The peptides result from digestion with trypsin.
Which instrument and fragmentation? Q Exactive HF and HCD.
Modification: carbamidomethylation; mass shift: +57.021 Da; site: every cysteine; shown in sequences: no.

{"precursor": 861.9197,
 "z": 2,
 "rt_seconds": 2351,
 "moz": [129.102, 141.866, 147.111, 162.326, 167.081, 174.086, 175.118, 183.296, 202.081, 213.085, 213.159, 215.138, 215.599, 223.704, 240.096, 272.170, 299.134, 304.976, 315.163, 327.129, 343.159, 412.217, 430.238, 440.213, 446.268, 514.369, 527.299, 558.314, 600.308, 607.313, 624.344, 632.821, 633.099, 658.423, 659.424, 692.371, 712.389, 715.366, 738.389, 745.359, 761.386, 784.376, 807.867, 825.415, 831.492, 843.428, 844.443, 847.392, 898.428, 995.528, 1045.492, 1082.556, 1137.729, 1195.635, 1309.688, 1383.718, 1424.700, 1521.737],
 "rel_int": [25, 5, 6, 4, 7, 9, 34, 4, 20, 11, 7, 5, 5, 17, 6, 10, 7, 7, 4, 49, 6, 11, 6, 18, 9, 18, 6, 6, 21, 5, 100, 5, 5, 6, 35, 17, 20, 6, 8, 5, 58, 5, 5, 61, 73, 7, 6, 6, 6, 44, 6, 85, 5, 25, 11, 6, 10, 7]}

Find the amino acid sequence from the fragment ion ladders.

The precursor at m/z 861.9197, charge 2+, has a neutral mass of 1721.825 Da.

The y ladder begins at 19.018 (water plus a proton) and is read from the C-terminus:
y1 175.118: +156.100 = R
y2 272.170: +97.052 = P
y4 430.238: +158.068 = a gap (could be A + S, or G + T, in either order)
y5 527.299: +97.061 = P
y6 624.344: +97.045 = P
y7 738.389: +114.045 = N
y8 825.415: +87.026 = S
y10 995.528: +170.113 = a gap (could be A + V, or G + L/I, in either order)
y11 1082.556: +87.028 = S
y12 1195.635: +113.079 = L/I
y13 1309.688: +114.053 = N
y14 1424.700: +115.012 = tentatively D
y15 1521.737: +97.037 = P
MH+ - last y ion: 201.10 = a gap of unknown composition

b series, read from the N-terminus, starting from a proton (1.007):
b2 202.081: +201.074 = a gap (could be N + S, in either order)
b3 299.134: +97.053 = P
b? 898.428: +599.294 = a gap of unknown composition

So far the sequence reads [gap 201.074]P[gap 115.012]NLS[gap 170.113]SNPP[gap 158.068]PR, with masses in place of the unread parts. I and L are not distinguished.

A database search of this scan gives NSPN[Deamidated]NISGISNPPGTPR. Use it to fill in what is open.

201.074 = NS (calculated 201.075)
115.012 = N[Deamidated] (calculated 115.027)
170.113 = GI (calculated 170.106)
158.068 = GT (calculated 158.069)
The whole peptide comes to 1721.833 Da, against 1721.825 measured.

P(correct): 90%
Could also be: NSPNN[Deamidated]ISGISNPPGTPR, 10%
Peak labels for the first candidate:
* 174.086 = a2
* 175.118 = y1
* 202.081 = b2
* 213.085 = PN[Deamidated] internal
* 272.170 = y2
* 299.134 = b3
* 315.163 = NIS internal
* 327.129 = PN[Deamidated]N internal
* 343.159 = N[Deamidated]NI internal
* 412.217 = ISNP internal
* 430.238 = y4
* 440.213 = PN[Deamidated]NI internal
* 527.299 = y5
* 607.313 = y6-17
* 624.344 = y6
* 738.389 = y7
* 761.386 = y15^2+
* 825.415 = y8
* 898.428 = b9
* 995.528 = y10
* 1082.556 = y11
* 1195.635 = y12
* 1309.688 = y13
* 1424.700 = y14
* 1521.737 = y15